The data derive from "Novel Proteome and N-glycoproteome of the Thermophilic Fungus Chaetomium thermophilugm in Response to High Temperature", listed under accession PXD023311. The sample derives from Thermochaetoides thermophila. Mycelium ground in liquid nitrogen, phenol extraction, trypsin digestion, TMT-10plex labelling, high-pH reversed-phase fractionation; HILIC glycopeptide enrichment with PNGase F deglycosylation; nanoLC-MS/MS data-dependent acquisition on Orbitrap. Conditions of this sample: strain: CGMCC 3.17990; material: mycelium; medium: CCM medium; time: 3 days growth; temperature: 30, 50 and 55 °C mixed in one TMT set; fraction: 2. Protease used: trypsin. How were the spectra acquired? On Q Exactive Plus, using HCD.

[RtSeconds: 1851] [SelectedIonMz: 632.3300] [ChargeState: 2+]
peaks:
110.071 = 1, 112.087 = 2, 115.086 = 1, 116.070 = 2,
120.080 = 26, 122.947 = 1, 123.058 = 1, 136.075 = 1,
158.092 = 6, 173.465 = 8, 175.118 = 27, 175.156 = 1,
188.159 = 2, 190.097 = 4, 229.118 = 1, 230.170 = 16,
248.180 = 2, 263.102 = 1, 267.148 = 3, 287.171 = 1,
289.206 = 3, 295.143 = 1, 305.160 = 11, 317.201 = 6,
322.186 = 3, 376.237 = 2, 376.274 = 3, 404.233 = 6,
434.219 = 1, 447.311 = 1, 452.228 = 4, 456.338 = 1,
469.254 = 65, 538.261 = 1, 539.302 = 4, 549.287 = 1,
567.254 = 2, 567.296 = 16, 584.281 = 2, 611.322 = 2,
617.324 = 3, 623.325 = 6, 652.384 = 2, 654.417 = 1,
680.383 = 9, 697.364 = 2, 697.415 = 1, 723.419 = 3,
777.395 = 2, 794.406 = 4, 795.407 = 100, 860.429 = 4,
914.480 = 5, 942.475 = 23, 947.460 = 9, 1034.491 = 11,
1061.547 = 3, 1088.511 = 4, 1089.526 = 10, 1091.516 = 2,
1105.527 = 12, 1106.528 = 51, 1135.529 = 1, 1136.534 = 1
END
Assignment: (tmt)-SSYLDFFR
Match probability: 0.99
Not ruled out: none
Molecular formula: C57[13C]4H87N12[15N]O16
Theoretical neutral mass: 1262.6498 Da
Precursor error: -3.5 ppm
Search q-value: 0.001
Protein match: Major facilitator superfamily (MFS) profile domain-containing protein (CTHT_0057310, G0SCI1)
Residues: 271-278
Protein's organism: Chaetomium thermophilum
Neutral mass: 1262.645 Da
Cleavage: one end was not made by the enzyme
Residues whose order the peaks leave open: none
Peak annotations:
- 112.087: imm R-NH3
- 120.080: imm F
- 136.075: imm Y
- 158.092: y1-NH3
- 175.118: y1
- 229.118: int(LD)
- 230.170: whole tag
- 263.102: int(DF)
- 267.148: int(FF-CO)
- 289.206: a1
- 295.143: int(FF)
- 305.160: y2-NH3
- 317.201: b1
- 322.186: y2
- 376.237: a2
- 404.233: b2
- 452.228: y3-NH3
- 469.254: y3
- 539.302: a3
- 549.287: b3-H2O
- 567.254: y4-NH3
- 567.296: b3
- 584.281: y4
- 623.325: precursor-H2O^2
- 652.384: a4
- 680.383: b4
- 697.364: y5
- 777.395: b5-H2O
- 795.407: b5
- 860.429: y6
- 914.480: a6
- 942.475: b6
- 947.460: y7